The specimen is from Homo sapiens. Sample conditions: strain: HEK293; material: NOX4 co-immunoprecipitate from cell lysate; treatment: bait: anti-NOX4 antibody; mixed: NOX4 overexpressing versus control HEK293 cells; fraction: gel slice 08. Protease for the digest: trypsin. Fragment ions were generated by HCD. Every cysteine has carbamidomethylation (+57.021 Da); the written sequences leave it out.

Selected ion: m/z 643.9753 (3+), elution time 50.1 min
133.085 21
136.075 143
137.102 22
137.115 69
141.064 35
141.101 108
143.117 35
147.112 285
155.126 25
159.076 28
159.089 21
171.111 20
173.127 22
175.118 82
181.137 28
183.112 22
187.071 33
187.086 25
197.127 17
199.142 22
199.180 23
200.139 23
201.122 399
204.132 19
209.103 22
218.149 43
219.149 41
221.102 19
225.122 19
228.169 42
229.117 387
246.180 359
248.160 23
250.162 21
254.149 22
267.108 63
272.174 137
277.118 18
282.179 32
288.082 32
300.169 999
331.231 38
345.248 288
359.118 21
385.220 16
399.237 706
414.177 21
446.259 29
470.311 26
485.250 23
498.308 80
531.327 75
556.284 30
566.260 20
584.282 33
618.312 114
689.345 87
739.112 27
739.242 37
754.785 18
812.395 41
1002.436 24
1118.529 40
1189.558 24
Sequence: VEVFEHAVN[+0.9840]NTAGDDLAK
How sure: 55%
Competing matches: VEVFEHAVNN[+0.9840]TAGDDLAK (confidence 45%)
Species: Homo sapiens
Precursor neutral mass: 1928.904 Da
Peak labels, taking the likeliest candidate:
- y1, 147.112
- y2-18, 200.139
- a2, 201.122
- y2, 218.149
- b2, 229.117
- internal GDD, 288.082
- y3, 331.231
- internal AGDD, 359.118
- internal FEH, 414.177
- y4, 446.259
- y6, 618.312
- y7, 689.345
- b7, 812.395
- y10-17, 1002.436
- y11, 1118.529
- y12, 1189.558